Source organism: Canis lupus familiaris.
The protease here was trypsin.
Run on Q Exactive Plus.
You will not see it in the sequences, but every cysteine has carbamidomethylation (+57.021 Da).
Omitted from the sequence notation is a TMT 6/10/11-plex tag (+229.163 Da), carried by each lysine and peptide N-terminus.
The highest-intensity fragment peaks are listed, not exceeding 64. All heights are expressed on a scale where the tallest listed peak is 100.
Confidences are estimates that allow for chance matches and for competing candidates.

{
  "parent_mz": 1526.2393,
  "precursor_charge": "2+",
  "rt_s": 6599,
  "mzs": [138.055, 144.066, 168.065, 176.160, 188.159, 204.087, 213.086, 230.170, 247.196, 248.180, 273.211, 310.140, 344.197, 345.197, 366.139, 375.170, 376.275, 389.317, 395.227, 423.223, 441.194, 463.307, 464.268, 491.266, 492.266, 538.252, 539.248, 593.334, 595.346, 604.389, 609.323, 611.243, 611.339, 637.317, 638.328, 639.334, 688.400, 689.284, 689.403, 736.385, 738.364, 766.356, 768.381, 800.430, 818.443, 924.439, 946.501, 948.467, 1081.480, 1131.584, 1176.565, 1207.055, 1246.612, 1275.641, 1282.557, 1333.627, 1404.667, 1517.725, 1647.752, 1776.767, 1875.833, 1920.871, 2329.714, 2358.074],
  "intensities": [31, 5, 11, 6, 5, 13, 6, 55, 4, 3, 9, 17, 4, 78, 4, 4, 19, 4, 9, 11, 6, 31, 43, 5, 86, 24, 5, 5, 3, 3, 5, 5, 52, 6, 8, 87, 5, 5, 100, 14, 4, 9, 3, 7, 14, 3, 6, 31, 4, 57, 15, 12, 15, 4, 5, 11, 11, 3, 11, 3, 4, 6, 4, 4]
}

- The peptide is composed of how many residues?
  22 residues in total.

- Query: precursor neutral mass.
  Using (m/z − 1.00728) × 2, the mass is 3050.464 Da.

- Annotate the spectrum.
  376.275: y1
463.307: y2
689.403: y4
818.443: y5
946.501: y6
1131.584: y8
1246.612: y9
1333.627: y10
1207.055: y19²⁺
345.197: b1
492.266: b2
639.334: b3
736.385: b4
948.467: b6
1176.565: b8
1275.641: b9
1404.667: b10
1920.871: b14
800.430: y5-H2O
464.268: a2
611.339: a3
1517.725: precursor-NH3²⁺
213.086: internal PD
310.140: internal PPD
423.223: internal PPDI
441.194: internal PDID
538.252: internal PPDID
637.317: internal PPDIDV
230.170: intact tag

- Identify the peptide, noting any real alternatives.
  DFFPPDIDVEWQSN[Deamidated]GQQEPESK (near certain)

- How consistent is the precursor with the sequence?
  That is an error of +2.9 ppm, since the calculated m/z is 1526.2348.

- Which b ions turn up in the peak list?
  b1, b2, b3, b4, b6, b8, b9, b10 and b14.

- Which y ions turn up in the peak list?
  y1, y2, y4, y5, y6, y8, y9, y10 and y19.